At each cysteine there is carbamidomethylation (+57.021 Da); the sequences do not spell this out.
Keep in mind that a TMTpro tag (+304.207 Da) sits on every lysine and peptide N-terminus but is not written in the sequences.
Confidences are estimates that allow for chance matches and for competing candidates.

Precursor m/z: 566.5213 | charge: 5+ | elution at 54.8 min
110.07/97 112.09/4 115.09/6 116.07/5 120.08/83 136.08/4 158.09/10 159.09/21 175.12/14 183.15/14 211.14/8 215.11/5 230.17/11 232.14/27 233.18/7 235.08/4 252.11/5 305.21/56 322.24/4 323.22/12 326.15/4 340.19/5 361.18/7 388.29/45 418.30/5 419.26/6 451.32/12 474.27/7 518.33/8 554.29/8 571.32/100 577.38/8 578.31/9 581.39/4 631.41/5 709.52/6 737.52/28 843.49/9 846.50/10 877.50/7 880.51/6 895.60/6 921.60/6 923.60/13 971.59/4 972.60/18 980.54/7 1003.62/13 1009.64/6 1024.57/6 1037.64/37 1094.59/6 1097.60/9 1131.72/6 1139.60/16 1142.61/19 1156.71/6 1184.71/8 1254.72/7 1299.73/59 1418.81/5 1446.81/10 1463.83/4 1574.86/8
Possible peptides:
  KWNFDFQNHKPLEGR, probability 0.99
Modified residues: only the fixed ones
Mass error: -0.1 ppm
Explained intensity: 70%
Bonds covered: 13 of 14
Protein: Cyclin-dependent kinase inhibitor 1B (Cdkn1b, A0ABK0LCD0)
Taxon: Rattus norvegicus
Marked peaks:
110.07/97(imm H) 112.09/4(imm R-NH3) 115.09/6(n/a) 116.07/5(n/a) 120.08/83(imm F) 136.08/4(n/a) 158.09/10(y1-NH3) 159.09/21(imm W) 175.12/14(y1) 183.15/14(int(PL-CO)) 211.14/8(int(PL)) 215.11/5(y2-NH3) 230.17/11(n/a) 232.14/27(y2) 233.18/7(n/a) 235.08/4(n/a) 252.11/5(int(NH)) 305.21/56(whole tag) 322.24/4(n/a) 323.22/12(n/a) 326.15/4(n/a) 340.19/5(int(PLE)) 361.18/7(y3) 388.29/45(n/a) 418.30/5(n/a) 419.26/6(n/a) 451.32/12(n/a) 474.27/7(y4) 518.33/8(n/a) 554.29/8(y5-NH3) 571.32/100(y5) 577.38/8(n/a) 578.31/9(n/a) 581.39/4(n/a) 631.41/5(n/a) 709.52/6(a1) 737.52/28(b1) 843.49/9(n/a) 846.50/10(n/a) 877.50/7(n/a) 880.51/6(n/a) 895.60/6(a2) 921.60/6(n/a) 923.60/13(b2) 971.59/4(n/a) 972.60/18(n/a) 980.54/7(n/a) 1003.62/13(y6) 1009.64/6(a3) 1024.57/6(n/a) 1037.64/37(b3) 1094.59/6(n/a) 1097.60/9(n/a) 1131.72/6(n/a) 1139.60/16(n/a) 1142.61/19(n/a) 1156.71/6(a4) 1184.71/8(b4) 1254.72/7(y8) 1299.73/59(b5) 1418.81/5(a6) 1446.81/10(b6) 1463.83/4(n/a) 1574.86/8(b7)

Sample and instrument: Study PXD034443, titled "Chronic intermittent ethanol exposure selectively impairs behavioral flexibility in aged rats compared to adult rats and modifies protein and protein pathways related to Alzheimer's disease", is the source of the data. The biological material was derived from Rattus norvegicus. The sample: material: hippocampus; time: aged (70 weeks old at start); tmt mix: ethanol gavage and water gavage rats; fraction: 19. The digestion used trypsin. The instrument in this experiment was Q Exactive HF.